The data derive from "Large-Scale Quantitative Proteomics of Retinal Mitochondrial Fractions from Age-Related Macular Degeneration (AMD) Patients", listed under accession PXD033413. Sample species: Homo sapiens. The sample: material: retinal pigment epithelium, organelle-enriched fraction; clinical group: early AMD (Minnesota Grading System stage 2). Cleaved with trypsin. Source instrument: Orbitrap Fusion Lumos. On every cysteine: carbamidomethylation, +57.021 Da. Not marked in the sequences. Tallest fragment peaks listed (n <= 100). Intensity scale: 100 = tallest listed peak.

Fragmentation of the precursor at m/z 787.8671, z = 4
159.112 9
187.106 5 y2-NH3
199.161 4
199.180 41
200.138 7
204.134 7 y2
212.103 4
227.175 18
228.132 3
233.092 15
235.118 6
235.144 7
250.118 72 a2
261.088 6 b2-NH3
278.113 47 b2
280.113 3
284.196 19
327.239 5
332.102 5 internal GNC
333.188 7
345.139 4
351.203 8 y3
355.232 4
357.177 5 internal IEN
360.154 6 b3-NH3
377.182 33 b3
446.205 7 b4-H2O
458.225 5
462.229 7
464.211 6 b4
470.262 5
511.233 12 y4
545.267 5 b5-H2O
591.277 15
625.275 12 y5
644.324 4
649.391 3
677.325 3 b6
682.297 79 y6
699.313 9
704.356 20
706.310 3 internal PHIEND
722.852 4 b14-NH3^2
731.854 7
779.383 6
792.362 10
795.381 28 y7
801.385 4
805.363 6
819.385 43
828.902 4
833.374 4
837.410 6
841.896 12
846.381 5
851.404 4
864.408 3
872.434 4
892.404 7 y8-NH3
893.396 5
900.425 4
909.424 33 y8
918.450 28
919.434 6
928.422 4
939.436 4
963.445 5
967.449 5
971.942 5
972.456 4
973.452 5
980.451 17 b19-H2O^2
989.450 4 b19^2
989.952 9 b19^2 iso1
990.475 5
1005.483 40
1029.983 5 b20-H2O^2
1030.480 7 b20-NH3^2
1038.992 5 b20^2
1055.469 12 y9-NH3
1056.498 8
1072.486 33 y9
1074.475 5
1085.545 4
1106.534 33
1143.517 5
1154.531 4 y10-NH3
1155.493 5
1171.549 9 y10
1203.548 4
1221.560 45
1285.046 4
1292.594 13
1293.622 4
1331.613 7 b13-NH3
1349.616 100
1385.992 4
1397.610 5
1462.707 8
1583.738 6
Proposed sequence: NYVSVNGATAHPHIENDGTVYNIGNCFGK (confidence 90%)
Modifications: only the fixed ones
Matched intensity: 42%
Protein's organism: Homo sapiens
Cleavage: one end was not made by the enzyme
Residues whose order the peaks leave open: N1-Y2, V5-N6, G7-T19, G28-K29